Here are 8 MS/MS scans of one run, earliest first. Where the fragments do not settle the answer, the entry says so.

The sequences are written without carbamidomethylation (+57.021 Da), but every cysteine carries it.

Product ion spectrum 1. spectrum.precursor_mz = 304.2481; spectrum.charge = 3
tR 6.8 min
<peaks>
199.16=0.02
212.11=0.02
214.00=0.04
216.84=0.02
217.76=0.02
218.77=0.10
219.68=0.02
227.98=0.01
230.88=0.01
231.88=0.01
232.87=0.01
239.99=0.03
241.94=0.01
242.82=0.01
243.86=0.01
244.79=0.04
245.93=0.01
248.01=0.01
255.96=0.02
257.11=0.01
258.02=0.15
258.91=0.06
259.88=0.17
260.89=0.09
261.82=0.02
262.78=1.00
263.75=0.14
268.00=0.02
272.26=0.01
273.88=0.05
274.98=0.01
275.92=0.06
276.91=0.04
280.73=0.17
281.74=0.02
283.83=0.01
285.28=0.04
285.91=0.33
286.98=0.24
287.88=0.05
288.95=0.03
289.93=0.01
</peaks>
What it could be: unknown

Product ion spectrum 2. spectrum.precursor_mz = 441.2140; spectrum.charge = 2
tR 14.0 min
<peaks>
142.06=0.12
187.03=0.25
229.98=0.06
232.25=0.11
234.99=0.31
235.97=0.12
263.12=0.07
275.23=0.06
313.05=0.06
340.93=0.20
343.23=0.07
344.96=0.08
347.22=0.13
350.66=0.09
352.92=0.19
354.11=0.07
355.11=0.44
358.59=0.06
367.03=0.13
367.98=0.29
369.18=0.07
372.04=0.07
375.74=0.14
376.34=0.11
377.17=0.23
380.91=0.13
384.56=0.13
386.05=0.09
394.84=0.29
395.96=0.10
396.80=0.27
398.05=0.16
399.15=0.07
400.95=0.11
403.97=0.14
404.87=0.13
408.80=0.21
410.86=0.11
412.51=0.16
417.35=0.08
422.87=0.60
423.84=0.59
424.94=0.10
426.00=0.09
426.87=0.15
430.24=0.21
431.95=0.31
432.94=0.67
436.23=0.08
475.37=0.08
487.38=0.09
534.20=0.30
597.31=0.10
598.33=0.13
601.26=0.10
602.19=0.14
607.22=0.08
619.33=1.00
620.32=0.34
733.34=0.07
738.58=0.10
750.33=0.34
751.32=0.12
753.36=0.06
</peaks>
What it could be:
1) MMNETKK: fairly high, 90%
Protein match: Aspartate-semialdehyde dehydrogenase (asd, A0A7W0BXE3)
Taxon: Thermaerobacillus caldiproteolyticus
Explained peaks: y5 = 619.33; y6 = 750.33; y5 isotope = 620.32; precursor-H2O^2+ = 431.95; a2 = 234.99; b3 = 377.17; y6^2+ = 375.74; y6 isotope = 751.32; y3 = 376.34; b5 = 607.22; b2 = 263.12; y6-NH3 = 733.34; y2 = 275.23

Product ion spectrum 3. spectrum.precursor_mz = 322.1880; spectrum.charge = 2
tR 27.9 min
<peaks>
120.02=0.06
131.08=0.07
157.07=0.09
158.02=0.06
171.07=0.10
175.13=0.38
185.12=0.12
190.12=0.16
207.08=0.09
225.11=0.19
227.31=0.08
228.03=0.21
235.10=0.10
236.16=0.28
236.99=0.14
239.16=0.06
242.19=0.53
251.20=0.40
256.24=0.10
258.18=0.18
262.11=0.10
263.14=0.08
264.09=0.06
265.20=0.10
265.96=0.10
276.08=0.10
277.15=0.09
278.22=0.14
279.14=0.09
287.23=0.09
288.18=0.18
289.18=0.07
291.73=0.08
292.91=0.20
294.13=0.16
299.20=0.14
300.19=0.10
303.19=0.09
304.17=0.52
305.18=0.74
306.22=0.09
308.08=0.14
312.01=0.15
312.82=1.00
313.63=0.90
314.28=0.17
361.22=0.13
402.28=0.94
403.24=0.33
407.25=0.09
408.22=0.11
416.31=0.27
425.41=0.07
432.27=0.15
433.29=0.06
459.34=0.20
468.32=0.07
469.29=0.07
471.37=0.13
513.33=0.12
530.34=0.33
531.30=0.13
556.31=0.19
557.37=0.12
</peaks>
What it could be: unassigned

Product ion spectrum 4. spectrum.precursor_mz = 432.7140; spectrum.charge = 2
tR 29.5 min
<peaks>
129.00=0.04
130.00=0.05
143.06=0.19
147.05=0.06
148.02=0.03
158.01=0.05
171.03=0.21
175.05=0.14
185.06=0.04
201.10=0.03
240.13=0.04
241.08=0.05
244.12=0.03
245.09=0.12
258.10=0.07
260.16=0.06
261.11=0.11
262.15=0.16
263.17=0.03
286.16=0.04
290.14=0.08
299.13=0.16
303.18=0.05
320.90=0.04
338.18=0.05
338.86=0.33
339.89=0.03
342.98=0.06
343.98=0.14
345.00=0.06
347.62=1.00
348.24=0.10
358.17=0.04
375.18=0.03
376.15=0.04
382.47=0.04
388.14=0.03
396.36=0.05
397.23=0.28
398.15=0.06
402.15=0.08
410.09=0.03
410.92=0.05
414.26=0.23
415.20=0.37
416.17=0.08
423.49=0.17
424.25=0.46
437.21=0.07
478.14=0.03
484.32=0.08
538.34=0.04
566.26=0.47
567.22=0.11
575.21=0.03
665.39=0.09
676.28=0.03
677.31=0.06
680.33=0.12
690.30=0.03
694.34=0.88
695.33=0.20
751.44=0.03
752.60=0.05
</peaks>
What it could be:
1) AVQEFDR: fairly high, 95%
Protein match: Small ribosomal subunit protein bS6 (rpsF, A0A7V9Z5B0)
Taxon: Thermaerobacillus caldiproteolyticus
Explained peaks: y5^2+ = 347.62; y5 = 694.34; y4 = 566.26; y5-H2O^2+ = 338.86; y6^2+ = 397.23; b2 = 171.03; y5 isotope = 695.33; a2 = 143.06; precursor-H2O^2+ = 423.49; b3 = 299.13; y1 = 175.05; y4 isotope = 567.22; y2 = 290.14; y3 = 437.21; y5-NH3 = 677.31; y1-NH3 = 158.01; b5 = 575.21; y5-H2O = 676.28; b4-H2O = 410.09; b6 = 690.30

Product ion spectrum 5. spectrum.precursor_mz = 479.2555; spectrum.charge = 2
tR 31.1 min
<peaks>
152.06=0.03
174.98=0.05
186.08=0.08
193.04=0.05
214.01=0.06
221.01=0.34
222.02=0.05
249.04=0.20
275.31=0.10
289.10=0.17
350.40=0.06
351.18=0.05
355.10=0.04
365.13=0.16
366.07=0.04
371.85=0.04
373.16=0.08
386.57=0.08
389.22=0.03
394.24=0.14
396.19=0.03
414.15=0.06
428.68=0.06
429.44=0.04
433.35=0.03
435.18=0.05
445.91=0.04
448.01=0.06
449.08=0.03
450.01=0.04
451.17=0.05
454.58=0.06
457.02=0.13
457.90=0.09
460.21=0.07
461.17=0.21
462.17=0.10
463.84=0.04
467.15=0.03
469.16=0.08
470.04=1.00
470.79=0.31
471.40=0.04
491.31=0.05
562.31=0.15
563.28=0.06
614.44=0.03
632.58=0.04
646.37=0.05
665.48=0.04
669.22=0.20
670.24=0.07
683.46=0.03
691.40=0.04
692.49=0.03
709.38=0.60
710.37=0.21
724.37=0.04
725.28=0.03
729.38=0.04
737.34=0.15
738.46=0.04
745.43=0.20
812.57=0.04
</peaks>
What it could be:
1) TFFASEKK: fairly high, 85%
Protein match: asparagine synthase (glutamine-hydrolyzing) (HNR31_000639, A0A7V9Z4G3)
Taxon: Thermaerobacillus caldiproteolyticus
Explained peaks: precursor-H2O^2+ = 470.04; y6 = 709.38; a2 = 221.01; y6 isotope = 710.37; b2 = 249.04; y5 = 562.31; y2 = 275.31; y5 isotope = 563.28; y4 = 491.31; y6-H2O = 691.40; b3 = 396.19; b4 = 467.15

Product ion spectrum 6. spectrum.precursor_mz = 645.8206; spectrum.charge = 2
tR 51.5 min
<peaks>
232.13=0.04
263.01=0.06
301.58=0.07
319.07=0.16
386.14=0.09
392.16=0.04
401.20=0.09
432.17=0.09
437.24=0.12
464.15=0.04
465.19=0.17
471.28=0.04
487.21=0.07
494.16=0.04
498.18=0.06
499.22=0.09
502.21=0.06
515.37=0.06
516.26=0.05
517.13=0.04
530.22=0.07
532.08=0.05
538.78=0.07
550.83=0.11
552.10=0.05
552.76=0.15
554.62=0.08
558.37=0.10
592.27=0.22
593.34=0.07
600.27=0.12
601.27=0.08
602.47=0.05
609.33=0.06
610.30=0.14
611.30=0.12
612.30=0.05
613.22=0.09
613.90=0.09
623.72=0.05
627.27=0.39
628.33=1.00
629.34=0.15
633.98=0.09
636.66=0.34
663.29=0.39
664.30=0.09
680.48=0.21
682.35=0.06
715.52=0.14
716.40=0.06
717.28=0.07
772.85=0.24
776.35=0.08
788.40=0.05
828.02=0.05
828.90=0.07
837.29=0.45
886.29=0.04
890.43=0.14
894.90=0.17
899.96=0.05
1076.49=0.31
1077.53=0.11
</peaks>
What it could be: no reliable match

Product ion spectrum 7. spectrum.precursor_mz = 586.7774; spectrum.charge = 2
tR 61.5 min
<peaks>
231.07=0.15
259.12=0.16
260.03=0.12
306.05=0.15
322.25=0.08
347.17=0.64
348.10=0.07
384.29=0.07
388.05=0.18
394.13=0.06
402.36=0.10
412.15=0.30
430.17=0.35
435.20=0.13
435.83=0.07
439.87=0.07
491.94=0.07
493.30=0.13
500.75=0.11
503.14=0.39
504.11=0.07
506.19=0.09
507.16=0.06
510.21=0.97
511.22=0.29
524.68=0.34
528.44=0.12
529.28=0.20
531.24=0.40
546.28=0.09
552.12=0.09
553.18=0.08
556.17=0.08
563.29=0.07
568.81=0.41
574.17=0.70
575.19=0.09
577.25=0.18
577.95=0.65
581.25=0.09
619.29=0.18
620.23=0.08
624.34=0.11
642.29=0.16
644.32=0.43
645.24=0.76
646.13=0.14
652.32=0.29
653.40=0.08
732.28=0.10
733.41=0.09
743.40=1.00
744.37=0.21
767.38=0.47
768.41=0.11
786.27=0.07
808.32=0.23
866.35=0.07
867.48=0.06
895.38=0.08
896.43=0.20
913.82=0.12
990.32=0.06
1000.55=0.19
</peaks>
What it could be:
1) EFEDAAYSLK: high, 99%
Protein match: Foldase protein PrsA (prsA, A0A7V9Z672)
Taxon: Thermaerobacillus caldiproteolyticus
Explained peaks: y4 = 510.21; b6-H2O = 645.24; b5-H2O = 574.17; precursor-H2O^2+ = 577.95; y3 = 347.17; y7 = 767.38; b4-H2O = 503.14; y4 isotope = 511.22; y6 = 652.32; b7-H2O = 808.32; y8 = 896.43; b3-H2O = 388.05; b2-H2O = 259.12; b6-H2O isotope = 646.13; y4-NH3 or a4 = 493.30; y7 isotope = 768.41; b5-H2O isotope = 575.19; y5 = 581.25; y6 isotope = 653.40; b8-H2O = 895.38; y7^2+ = 384.29; y5-H2O = 563.29; y8-H2O^2+ = 439.87

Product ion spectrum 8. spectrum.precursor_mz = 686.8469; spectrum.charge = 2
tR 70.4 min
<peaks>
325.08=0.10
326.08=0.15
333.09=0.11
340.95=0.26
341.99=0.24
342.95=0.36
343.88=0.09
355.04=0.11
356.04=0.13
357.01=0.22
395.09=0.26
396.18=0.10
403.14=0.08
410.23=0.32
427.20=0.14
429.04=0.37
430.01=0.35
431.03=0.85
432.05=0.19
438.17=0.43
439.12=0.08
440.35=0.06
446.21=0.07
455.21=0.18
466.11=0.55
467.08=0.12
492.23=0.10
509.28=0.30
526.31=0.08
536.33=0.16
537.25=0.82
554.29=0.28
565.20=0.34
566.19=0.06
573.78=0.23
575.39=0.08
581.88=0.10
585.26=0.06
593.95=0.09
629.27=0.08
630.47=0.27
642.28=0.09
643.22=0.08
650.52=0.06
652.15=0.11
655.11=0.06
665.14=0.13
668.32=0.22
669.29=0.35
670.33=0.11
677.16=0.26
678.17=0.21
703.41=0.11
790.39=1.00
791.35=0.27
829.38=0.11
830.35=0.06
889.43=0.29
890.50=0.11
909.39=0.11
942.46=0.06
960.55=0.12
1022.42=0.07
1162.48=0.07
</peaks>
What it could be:
1) EPWAVSQEISAR: high, 99%
Protein match: methylmalonyl-CoA mutase (HNR31_000134, A0A7V9Z3H5)
Taxon: Thermaerobacillus caldiproteolyticus
Explained peaks: y7 = 790.39; b4-H2O = 466.11; b5-H2O = 565.20; y8 = 889.43; y7 isotope = 791.35; b3-H2O = 395.09; y10^2+ = 573.78; b4-H2O isotope = 467.08; y9 = 960.55; b8-H2O = 909.39; y3 = 333.09; y6 = 703.41; y8 isotope = 890.50; b3-H2O isotope = 396.18; y5 = 575.39; b9-H2O = 1022.42; y4 = 446.21; b5-H2O isotope = 566.19; y9-H2O = 942.46

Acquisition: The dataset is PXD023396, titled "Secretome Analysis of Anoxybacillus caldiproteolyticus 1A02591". This one is from Thermaerobacillus caldiproteolyticus. Sample details: strain: 1A02591; material: culture supernatant (secretome); medium: casein medium (0.3% casein, 0.2% yeast extract, artificial seawater, pH 7.5); time: 12 h growth at 55°C; extract: TCA/acetone precipitated proteins, trypsin digest; genome: JAEILW000000000. The peptides come from proteins digested with trypsin. The spectra come from LTQ Orbitrap Elite, and fragmentation was by CID. The fragment scans are low resolution (about ±0.5 m/z).